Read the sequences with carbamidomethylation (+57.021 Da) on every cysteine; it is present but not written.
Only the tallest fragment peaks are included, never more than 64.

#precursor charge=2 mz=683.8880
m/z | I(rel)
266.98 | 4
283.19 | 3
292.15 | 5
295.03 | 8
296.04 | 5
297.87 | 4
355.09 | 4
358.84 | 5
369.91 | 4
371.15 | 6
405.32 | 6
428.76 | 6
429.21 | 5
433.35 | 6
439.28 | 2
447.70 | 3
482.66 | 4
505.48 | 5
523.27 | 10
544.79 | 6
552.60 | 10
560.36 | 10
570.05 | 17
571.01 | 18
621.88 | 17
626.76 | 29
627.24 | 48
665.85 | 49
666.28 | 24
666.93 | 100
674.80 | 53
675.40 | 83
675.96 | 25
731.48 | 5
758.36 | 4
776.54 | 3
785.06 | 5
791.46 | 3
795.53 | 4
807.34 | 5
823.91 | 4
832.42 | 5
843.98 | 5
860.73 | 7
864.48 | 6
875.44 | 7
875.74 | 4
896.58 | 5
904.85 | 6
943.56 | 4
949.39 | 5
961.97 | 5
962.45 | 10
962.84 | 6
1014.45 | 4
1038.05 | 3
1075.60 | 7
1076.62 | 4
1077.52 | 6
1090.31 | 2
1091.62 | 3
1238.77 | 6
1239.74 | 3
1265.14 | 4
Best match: KYLSVTDGTVKR
Assignment confidence: 0.99
PTMs: none; Formula: C60H103N17O19; Monoisotopic mass: 1365.7616 Da; Explained intensity: 29%; Neutral mass: 1365.761 Da
What each peak is: 292.15 b_2, 405.32 b_3, 560.36 y_5, 674.80 parent-H2O^2, 675.40 y_6, 758.36 y_7-H2O, 776.54 y_7, 807.34 b_7, 864.48 b_8, 875.44 y_8, 962.45 y_9, 1075.60 y_10, 1076.62 y_10 13C, 1238.77 y_11, 1239.74 y_11 13C

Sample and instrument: The sample was prepared from Arabidopsis thaliana. Sample details: material: seedlings (2-week-old); extract: anti-GFP immunoprecipitate. Protein digestion was performed with trypsin. Acquired on Orbitrap Fusion. The fragment scans are low resolution (about ±0.5 m/z).